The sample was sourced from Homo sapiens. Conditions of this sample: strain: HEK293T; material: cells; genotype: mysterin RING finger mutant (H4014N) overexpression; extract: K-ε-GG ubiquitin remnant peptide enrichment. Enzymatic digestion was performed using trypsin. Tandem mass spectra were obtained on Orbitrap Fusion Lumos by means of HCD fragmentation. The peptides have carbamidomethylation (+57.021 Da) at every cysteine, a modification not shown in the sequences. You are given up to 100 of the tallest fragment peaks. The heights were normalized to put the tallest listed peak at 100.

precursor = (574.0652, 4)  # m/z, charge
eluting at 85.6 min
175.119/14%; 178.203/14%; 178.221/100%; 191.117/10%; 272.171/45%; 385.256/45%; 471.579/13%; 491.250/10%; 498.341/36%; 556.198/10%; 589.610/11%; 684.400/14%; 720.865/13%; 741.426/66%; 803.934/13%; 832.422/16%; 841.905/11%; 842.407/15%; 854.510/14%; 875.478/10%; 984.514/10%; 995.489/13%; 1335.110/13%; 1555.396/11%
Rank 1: LPSFELLHK[+114.0429]EMLGGEIIPR
Probability correct: 90%
Elemental formula: C104H169N27O29S
Matched intensity: 47%
Cleavages seen: 8 of 18
Protein: DNA damage-binding protein 1 (DDB1, Q16531)
Species: Homo sapiens
Observed mass: 2292.232 Da
Order not fixed by the main ion series: L1-L6, L7-M11, G14-E15
Matched peaks:
175.12: y1
272.17: y2
385.26: y3
498.34: y4
684.40: y6
741.43: y7
803.93: y13++
854.51: y8